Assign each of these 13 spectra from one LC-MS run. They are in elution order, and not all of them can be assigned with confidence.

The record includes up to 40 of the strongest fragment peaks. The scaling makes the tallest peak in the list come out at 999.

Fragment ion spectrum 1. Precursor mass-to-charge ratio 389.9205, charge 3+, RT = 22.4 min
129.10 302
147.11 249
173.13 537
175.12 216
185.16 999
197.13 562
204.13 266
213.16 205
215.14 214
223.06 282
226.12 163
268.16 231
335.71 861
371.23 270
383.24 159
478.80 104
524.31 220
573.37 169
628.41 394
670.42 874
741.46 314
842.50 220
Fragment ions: {"185.16": "a2", "670.42": "y7", "335.71": "y7²⁺", "197.13": "internal-LT-H2O", "741.46": "y8", "129.10": "y1-H2O", "371.23": "y8²⁺", "147.11": "y1", "842.50": "y9", "524.31": "internal-PGKGAL", "215.14": "internal-LT", "213.16": "b2", "573.37": "y6", "226.12": "internal-APG"}
Candidate peptides: {"VILTAPGKGALK": "99%"}

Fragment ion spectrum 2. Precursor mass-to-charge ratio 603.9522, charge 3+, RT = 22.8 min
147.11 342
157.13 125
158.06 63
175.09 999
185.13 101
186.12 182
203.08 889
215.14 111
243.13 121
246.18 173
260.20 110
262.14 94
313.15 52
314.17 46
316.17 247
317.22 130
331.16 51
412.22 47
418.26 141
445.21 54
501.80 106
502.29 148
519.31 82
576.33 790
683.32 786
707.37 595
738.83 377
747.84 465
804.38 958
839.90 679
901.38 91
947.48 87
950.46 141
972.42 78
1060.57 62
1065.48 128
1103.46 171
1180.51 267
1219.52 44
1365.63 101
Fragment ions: {"175.09": "a2", "804.38": "y15²⁺", "203.08": "b2", "576.33": "y6", "683.32": "y13²⁺", "839.90": "y16²⁺", "707.37": "y7", "747.84": "y14²⁺", "738.83": "y14-H2O²⁺", "147.11": "y1", "1180.51": "y11", "316.17": "b3", "186.12": "internal-GK", "246.18": "y2", "1103.46": "b10", "950.46": "y9", "418.26": "y4", "317.22": "y3", "1065.48": "y10", "157.13": "internal-AL-CO", "243.13": "internal-LE", "215.14": "internal-LE-CO", "185.13": "internal-AL", "1365.63": "y13", "519.31": "y5", "445.21": "b4", "331.16": "internal-GTTA", "314.17": "internal-ALE"}
Candidate peptides: {"MALEGKDDNEMGTTAVK": "99%"}

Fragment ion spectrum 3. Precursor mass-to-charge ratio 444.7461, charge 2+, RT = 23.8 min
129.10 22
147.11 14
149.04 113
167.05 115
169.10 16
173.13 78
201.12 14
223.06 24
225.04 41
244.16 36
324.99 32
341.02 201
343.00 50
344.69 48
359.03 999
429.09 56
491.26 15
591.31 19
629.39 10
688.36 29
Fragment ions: {"173.13": "a2", "344.69": "y6²⁺", "244.16": "y2", "688.36": "y6", "129.10": "y1-H2O", "591.31": "y5", "147.11": "y1", "201.12": "b2"}
Candidate peptides: {"TVPAFEPK": "90%"}

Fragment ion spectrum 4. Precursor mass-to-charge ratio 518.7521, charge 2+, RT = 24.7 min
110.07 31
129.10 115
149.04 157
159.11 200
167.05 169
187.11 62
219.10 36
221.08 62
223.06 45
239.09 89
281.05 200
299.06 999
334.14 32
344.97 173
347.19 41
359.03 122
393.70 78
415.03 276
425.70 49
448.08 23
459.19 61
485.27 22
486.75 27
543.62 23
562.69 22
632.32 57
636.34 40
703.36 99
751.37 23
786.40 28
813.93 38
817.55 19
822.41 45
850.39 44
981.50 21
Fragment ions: {"159.11": "a2", "187.11": "b2", "632.32": "y6", "425.70": "y8²⁺", "850.39": "y8", "347.19": "y3", "219.10": "y2"}
Candidate peptides: {"SVMSDGLKAE": "90%"}

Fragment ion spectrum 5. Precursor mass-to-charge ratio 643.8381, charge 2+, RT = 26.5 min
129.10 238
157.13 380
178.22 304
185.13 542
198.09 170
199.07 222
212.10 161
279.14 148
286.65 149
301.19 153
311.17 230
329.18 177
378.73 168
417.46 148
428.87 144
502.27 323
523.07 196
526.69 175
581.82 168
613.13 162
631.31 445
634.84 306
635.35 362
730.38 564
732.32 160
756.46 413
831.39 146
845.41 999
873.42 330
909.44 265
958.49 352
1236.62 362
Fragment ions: {"845.41": "y7", "730.38": "y6", "631.31": "y5", "958.49": "y8", "502.27": "y4", "311.17": "b4-H2O", "329.18": "b4", "301.19": "a4"}
Candidate peptides: {"LGSALDVEAQQR": "90%"}

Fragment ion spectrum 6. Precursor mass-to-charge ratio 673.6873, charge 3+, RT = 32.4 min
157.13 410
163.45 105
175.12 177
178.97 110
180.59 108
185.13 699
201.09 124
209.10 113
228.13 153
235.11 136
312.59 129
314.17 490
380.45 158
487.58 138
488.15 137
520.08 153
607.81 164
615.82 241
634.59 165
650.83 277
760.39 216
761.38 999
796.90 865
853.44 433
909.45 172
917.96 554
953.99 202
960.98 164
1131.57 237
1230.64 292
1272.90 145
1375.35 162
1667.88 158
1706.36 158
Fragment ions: {"761.38": "y13²⁺", "796.90": "y14²⁺", "185.13": "b2", "917.96": "y16²⁺", "314.17": "b3", "853.44": "y15²⁺", "157.13": "a2", "1230.64": "y11", "615.82": "y11²⁺", "1131.57": "b10", "760.39": "y7", "175.12": "y1", "909.45": "y16-NH3²⁺", "228.13": "internal-QV", "235.11": "internal-AY", "201.09": "internal-AE"}
Candidate peptides: {"LAEIAYQVNEKTENIGAR": "90%"}

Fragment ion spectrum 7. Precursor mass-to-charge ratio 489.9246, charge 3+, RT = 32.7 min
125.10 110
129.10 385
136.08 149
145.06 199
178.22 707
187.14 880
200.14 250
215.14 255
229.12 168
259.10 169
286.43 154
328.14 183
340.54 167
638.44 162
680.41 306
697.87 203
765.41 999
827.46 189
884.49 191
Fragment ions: {"680.41": "y5", "145.06": "b2", "884.49": "y7", "259.10": "b3", "136.08": "immonium Y"}
Candidate peptides: {"SGNLDPGFTIYKR": "90%"}

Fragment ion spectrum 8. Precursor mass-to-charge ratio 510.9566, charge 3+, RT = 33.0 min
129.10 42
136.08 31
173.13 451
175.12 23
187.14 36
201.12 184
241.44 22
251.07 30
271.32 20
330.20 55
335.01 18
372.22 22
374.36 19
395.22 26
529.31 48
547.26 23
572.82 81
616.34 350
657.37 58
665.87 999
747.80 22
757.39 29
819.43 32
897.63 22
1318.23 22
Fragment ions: {"665.87": "y12²⁺", "173.13": "a2", "616.34": "y11²⁺", "201.12": "b2", "572.82": "y10²⁺", "330.20": "y5²⁺", "529.31": "y9²⁺", "757.39": "y6-NH3", "175.12": "y1"}
Candidate peptides: {"TVVSSGLIDRVTQR": "90%"}

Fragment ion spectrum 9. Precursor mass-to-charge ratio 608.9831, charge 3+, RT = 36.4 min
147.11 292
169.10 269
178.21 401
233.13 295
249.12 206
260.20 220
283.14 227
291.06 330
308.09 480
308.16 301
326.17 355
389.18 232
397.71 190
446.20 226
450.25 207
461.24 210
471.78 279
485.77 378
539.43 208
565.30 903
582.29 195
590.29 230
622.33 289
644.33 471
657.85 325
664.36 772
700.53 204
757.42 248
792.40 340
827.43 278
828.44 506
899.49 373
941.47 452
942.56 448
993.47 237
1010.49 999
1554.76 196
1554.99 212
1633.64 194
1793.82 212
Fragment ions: {"942.56": "y9", "326.17": "b3", "792.40": "y16-NH3²⁺", "657.85": "y13²⁺", "308.16": "b3-H2O", "147.11": "y1", "622.33": "y12²⁺", "471.78": "y9²⁺", "582.29": "b6"}
Candidate peptides: {"[Gln->pyro-Glu]-QITANAGDEPSVVADKVK": "90%"}

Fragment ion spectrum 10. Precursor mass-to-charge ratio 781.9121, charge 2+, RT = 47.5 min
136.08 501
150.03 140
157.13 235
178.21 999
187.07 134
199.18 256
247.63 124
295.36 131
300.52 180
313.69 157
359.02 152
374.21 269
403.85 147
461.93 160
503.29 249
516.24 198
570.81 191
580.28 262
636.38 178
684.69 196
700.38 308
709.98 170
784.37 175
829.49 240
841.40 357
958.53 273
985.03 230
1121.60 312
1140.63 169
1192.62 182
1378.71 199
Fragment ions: {"136.08": "immonium Y", "1121.60": "y9", "958.53": "y8", "503.29": "y4", "829.49": "y7", "157.13": "a2", "1378.71": "y12", "1192.62": "y10"}
Candidate peptides: {"ALGEAYENLVQTVR": "90%"}

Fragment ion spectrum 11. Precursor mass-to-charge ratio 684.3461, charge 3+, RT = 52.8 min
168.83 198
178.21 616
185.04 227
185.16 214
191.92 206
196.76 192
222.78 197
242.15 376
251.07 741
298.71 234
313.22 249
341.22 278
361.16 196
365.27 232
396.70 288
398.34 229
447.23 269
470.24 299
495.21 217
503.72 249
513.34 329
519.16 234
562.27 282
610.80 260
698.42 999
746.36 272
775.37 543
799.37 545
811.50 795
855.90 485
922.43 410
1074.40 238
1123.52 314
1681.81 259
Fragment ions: {"799.37": "y15²⁺", "855.90": "y16²⁺", "242.15": "b3", "341.22": "b4", "746.36": "y6", "313.22": "a4"}
Candidate peptides: {"AGLVIGTDHAAEAVM[Oxidation]GFFTK": "60%"}

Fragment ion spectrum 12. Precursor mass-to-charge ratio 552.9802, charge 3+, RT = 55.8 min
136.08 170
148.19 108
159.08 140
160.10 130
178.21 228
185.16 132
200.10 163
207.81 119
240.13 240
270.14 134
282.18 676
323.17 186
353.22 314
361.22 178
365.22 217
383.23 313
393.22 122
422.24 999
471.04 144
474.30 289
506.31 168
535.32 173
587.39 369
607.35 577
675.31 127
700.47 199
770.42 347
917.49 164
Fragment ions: {"587.39": "y5", "474.30": "y4", "700.47": "y6", "361.22": "y3", "200.10": "b2"}
Candidate peptides: {"AQVSDASAQVLLLVSR": "90%"}
Likely co-fragmented peptide: ADFYTLFAR (2+), giving y3 393.22, y4 506.31, y5 607.35, y6 770.42, y7 917.49

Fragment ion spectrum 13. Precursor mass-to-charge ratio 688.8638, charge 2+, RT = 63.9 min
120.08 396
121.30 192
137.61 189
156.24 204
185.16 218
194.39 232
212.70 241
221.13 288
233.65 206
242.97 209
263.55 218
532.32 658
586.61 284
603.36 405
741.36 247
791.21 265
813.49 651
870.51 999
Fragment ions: {"870.51": "y8", "532.32": "y4", "813.49": "y7", "603.36": "y5", "120.08": "immonium F"}
Candidate peptides: {"EETFGPLAPLFR": "90%"}

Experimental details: For digestion, trypsin was used. Fragmentation was carried out by HCD, with Orbitrap Fusion Lumos as the instrument.